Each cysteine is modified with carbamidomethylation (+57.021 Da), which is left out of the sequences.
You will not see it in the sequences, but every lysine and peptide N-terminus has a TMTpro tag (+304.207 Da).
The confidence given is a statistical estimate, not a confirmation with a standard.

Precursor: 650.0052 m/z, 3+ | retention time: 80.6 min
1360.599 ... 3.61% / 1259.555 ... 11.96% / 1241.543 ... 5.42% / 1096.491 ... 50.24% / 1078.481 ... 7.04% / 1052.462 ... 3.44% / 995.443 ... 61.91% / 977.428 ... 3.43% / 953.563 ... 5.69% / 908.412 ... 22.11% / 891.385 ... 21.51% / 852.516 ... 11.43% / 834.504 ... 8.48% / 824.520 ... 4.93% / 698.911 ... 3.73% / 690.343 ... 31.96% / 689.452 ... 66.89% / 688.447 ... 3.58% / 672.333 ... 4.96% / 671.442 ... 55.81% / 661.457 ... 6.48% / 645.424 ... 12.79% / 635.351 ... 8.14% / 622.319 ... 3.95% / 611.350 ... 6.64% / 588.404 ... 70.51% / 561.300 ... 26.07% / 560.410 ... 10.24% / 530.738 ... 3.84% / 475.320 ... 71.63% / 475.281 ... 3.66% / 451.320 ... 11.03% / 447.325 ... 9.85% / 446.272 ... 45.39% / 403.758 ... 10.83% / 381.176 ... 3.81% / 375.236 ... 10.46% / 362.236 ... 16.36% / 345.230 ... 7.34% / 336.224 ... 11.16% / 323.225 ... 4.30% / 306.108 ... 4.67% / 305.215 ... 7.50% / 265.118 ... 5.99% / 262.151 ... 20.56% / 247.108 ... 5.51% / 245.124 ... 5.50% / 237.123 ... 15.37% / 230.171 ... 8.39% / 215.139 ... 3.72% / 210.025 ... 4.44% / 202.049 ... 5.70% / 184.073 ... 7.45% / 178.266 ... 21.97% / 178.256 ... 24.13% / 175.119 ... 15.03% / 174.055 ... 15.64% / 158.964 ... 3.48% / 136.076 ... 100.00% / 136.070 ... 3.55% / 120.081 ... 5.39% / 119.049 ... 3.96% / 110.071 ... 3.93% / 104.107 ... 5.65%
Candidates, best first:
1) GLLTYTSW[Dioxidation]EDALSR [90%]
Mods: dioxidation on W8
Calculated mass: 1946.9910 Da
Intensity explained: 80%
Observed mass: 1946.994 Da
Peak assignments:
y1	175.119
y2	262.151
y3	375.236
y4	446.272
y5	561.300
y6	690.343
y7	908.412
y8	995.443
y9	1096.491
y10	1259.555
y11	1360.599
b1	362.236
b2	475.320
b3	588.404
b4	689.452
b5	852.516
b6	953.563
y2-NH3	245.124
y6-H2O	672.333
y7-NH3	891.385
y8-H2O	977.428
y9-H2O	1078.481
y10-H2O	1241.543
b4-H2O	671.442
b5-H2O	834.504
a2	447.325
a3	560.410
a4	661.457
a5	824.520
int. LT	215.139
int. TY-CO	237.123
int. TY-H2O	247.108
int. TY	265.118
int. SW[Dioxidation]	306.108
Y immonium	136.076
intact tag	305.215

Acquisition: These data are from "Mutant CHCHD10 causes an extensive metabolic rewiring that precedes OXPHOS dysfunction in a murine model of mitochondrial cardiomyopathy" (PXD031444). The biological material was derived from Mus musculus. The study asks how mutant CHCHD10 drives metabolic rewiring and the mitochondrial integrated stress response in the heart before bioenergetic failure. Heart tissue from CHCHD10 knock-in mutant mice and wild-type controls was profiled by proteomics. Conditions of this sample: material: heart. The proteins had been digested by trypsin. Recorded with HCD fragmentation (instrument: Orbitrap Fusion Lumos).